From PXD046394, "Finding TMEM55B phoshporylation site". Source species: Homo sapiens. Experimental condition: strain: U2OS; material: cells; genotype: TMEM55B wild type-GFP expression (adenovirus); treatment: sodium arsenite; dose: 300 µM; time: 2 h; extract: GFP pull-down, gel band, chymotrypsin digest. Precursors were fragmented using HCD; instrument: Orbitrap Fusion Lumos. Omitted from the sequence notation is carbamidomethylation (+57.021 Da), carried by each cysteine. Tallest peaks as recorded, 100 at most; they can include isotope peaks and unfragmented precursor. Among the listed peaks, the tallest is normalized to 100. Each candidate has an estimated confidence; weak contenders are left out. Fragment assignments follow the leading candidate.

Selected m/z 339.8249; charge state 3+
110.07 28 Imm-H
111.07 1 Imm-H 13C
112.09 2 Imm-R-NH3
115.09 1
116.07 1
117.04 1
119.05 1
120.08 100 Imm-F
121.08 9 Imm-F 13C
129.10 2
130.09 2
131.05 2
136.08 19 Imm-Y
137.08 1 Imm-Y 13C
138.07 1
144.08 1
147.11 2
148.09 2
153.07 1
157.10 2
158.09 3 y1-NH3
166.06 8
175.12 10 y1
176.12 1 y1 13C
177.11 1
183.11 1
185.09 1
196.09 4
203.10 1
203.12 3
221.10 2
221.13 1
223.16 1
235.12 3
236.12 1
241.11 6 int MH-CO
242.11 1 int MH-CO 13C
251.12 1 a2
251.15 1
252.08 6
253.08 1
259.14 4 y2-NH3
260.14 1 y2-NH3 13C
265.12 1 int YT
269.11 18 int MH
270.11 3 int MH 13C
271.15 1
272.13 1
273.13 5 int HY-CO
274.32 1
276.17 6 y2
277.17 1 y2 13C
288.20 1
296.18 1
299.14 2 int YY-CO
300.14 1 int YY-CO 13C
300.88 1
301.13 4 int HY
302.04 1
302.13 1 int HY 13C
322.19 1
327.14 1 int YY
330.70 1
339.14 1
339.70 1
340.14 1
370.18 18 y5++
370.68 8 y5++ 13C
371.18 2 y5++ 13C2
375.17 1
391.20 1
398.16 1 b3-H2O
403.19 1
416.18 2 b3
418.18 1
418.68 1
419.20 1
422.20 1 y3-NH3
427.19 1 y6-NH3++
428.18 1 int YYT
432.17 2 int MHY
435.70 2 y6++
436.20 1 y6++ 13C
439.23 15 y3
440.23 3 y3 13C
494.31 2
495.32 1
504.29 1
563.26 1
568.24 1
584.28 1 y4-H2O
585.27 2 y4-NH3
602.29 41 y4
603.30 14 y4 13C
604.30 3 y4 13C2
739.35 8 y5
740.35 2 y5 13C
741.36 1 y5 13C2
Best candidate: FMHYYTR (confidence 99%)
Mods: none; Elemental formula: C48H64N12O11S; Calculated monoisotopic mass: 1016.4538 Da; Mass error: -0.9 ppm; Share of listed intensity explained: 84%; From protein: Ankyrin repeat and IBR domain-containing protein 1 (ANKIB1, Q9P2G1); Residues: 598-604; Precursor neutral mass: 1016.453 Da; Stretches of unproven order: none